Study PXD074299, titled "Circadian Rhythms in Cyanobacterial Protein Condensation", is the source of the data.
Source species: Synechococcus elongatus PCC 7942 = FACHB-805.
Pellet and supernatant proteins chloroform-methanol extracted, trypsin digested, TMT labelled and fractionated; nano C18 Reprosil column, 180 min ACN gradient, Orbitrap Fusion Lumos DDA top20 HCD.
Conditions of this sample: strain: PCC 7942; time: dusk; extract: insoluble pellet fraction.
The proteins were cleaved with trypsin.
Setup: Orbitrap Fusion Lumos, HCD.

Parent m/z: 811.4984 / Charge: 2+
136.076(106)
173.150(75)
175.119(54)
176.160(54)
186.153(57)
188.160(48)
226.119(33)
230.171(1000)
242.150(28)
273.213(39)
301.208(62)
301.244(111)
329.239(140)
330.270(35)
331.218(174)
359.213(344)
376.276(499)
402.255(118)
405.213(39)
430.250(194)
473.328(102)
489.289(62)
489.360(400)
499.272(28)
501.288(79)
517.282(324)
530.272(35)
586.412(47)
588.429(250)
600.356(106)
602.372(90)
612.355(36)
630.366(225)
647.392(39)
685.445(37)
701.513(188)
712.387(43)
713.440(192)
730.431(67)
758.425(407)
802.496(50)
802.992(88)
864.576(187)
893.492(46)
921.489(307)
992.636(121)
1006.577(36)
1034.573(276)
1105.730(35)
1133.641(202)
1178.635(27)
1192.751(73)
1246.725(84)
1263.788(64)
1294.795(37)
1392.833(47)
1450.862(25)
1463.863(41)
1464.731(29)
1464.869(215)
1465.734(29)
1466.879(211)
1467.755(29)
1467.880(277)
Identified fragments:
376.276: y1 +K(tmt)
489.360: y2 +L
588.429: y3 +V
701.513: y4 +L
864.576: y5 +Y
992.636: y6 +Q
1192.751: y8 +SL
1263.788: y9 +A
359.213: b1 +(tmt)-E
430.250: b2 +A
517.282: b3 +S
630.366: b4 +L
758.425: b5 +Q
921.489: b6 +Y
1034.573: b7 +L
1133.641: b8 +V
1246.725: b9 +L
499.272: b3-H2O
612.355: b4-H2O
331.218: a1
402.255: a2
489.289: a3
602.372: a4
730.431: a5
893.492: a6
1006.577: a7
802.496: p-H2O^2
802.992: p-NH3^2
242.150: int(LQ)
405.213: int(LQY)
136.076: immonium Y
230.171: whole tag
Peptide candidates:
1. (tmt)-EASLQYLVLK(tmt)	confident
Chemical formula: C70[13C]8H130N14[15N]2O20
Precursor mass error: -2.1 ppm
Intensity explained: 72%
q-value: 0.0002
Protein's organism: Synechococcus elongatus
Precursor neutral mass: 1620.982 Da
Order not fixed by the main ion series: none